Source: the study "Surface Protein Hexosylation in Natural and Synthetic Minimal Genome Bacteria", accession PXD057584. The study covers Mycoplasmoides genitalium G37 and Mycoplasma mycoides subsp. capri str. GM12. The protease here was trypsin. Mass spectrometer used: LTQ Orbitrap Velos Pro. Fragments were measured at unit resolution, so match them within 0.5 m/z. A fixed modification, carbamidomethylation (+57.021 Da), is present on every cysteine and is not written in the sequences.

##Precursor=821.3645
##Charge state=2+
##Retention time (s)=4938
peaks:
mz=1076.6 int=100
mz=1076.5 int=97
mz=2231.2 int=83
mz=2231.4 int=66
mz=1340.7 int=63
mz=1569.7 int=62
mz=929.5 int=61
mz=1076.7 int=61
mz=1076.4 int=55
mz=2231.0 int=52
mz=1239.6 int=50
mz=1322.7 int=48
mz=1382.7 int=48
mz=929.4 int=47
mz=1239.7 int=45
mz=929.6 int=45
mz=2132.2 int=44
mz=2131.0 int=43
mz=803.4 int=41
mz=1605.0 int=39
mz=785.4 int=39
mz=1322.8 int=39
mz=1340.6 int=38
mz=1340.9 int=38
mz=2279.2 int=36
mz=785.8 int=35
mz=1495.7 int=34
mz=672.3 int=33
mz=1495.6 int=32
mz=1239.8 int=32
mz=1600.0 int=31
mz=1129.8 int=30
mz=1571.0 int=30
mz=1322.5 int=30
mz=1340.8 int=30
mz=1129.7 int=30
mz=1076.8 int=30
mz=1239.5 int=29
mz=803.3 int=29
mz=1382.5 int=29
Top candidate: DWTYFEQYQAYK [0.90]
PTMs: none; Chemical formula: C79H100N16O23; Explained intensity: 19%; Cleavages seen: 6 of 11; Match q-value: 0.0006; Measured neutral mass: 1640.714 Da; Peptide ends: one end was not made by the enzyme; Residues the ladder does not order: D1-W2, E6-Q7, Y8-Y11
Assignments:
672.3 y5
929.5 y7
1076.6 y8
1239.6 y9
1340.7 y10
1495.7 b11